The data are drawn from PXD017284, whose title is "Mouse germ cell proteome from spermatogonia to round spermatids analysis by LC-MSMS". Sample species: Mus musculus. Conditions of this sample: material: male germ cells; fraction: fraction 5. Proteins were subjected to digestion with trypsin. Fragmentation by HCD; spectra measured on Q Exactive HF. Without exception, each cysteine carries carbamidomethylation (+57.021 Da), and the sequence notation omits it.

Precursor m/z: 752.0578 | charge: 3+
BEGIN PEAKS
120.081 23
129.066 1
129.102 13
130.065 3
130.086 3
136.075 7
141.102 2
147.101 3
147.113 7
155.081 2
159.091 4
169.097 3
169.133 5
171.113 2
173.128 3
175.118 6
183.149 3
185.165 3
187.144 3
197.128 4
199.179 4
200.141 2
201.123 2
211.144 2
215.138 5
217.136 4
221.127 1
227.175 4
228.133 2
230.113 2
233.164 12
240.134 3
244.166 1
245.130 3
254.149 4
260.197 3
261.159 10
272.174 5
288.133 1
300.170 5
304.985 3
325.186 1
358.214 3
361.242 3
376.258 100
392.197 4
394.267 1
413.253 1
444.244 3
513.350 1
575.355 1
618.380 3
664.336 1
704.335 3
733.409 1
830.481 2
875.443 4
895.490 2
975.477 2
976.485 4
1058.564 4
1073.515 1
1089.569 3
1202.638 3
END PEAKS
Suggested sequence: LFMLLLEKEEQM(ox)DGTVTLK (high, 85%)
PTMs: oxidation on M12; Precursor error: -5.4 ppm; Cleavages seen: 8 of 18; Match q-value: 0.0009; Source protein: DNA damage-binding protein 1 (Ddb1, Q3U1J4); Location: 280-298; Residues whose order the peaks leave open: L1-F2, L6-M12, D13-V16
Identified fragments: 120.081 = imm F, 129.102 = y1-H2O, 130.086 = y1-NH3, 147.113 = y1, 233.164 = a2, 260.197 = y2, 261.159 = b2, 272.174 = y5-H2O²⁺, 358.214 = int MLL, 361.242 = y3, 392.197 = b3, 618.380 = b5, 733.409 = y7, 875.443 = y15²⁺